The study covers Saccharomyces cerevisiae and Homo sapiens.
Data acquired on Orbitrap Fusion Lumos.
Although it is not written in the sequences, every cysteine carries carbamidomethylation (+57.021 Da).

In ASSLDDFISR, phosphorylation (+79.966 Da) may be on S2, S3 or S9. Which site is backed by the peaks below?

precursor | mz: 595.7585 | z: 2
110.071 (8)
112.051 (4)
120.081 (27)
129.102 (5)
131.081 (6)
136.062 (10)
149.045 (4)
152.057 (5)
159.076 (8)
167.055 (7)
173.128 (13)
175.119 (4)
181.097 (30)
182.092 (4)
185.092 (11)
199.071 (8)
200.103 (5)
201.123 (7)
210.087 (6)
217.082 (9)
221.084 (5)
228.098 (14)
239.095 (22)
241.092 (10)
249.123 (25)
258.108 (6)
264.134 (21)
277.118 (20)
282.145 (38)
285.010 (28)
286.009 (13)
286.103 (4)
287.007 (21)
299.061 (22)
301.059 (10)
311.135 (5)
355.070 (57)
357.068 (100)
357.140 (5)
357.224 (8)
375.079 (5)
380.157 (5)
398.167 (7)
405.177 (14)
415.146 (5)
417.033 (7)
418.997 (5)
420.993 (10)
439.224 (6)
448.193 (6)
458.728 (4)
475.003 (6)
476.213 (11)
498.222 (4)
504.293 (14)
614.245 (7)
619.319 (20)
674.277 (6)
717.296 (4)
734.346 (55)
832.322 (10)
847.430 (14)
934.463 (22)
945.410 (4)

The modification is on S9: ASSLDDFIS(+79.97)R. For y5 at 717.296, y6 at 832.322 and y7 at 945.410, S9 gives a match and placement on S3 gives none. The fragment evidence, b2 at 159.076, y6 at 832.322 and y7 at 945.410, agrees with S9 but not with S2.

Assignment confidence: 99%
What each peak is: 734.346 y6-H3PO4, 120.081 immonium F, 934.463 y8-H3PO4, 619.319 y5-H3PO4, 228.098 b3-H2O, 847.430 y7-H3PO4, 504.293 y4-H3PO4, 832.322 y6, 159.076 b2, 357.224 y3-H3PO4, 131.081 a2, 945.410 y7, 717.296 y5, 175.119 y1